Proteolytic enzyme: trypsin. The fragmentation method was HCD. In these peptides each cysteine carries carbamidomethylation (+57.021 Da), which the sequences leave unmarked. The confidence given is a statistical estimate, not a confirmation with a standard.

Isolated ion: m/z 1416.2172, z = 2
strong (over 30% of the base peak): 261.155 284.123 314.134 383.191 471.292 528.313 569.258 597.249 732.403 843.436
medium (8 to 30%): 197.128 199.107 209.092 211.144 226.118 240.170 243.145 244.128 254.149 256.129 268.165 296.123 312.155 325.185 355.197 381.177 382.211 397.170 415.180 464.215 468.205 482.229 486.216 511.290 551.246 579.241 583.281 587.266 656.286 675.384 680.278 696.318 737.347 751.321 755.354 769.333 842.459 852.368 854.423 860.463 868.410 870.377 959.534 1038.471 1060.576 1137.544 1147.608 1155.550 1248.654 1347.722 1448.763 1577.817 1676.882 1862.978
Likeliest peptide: VPGEPTDTATSVVETVTSTVQGFGPINK 99%
Elemental formula: C123H199N31O45
Calculated mass: 2830.4236 Da
Error: -1.3 ppm
Explained intensity: 77%
Cleavages seen: 20 of 27
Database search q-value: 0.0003
Neutral mass: 2830.420 Da
Peaks accounted for:
y2: 261.155
y4: 471.292
y5: 528.313
y6: 675.384
y7: 732.403
y8: 860.463
y9: 959.534
y10: 1060.576
y11: 1147.608
y12: 1248.654
y13: 1347.722
y14: 1448.763
y15: 1577.817
y16: 1676.882
y18: 1862.978
b2: 197.128
b3: 254.149
b4: 383.191
b7: 696.318
b9: 868.410
b12: 1155.550
y2-H2O: 243.145
y2-NH3: 244.128
y5-NH3: 511.290
y8-NH3: 843.436
b11-H2O: 1038.471
b12-H2O: 1137.544
a4: 355.197
PT internal: 199.107
PI internal: 211.144
GPI internal: 268.165
PGE internal: 284.123
PTD-H2O internal: 296.123
PTD internal: 314.134
PIN internal: 325.185
PGEP internal: 381.177
PTDT internal: 415.180
PTDTA internal: 486.216
PTDTAT internal: 587.266
PGEPTD internal: 597.249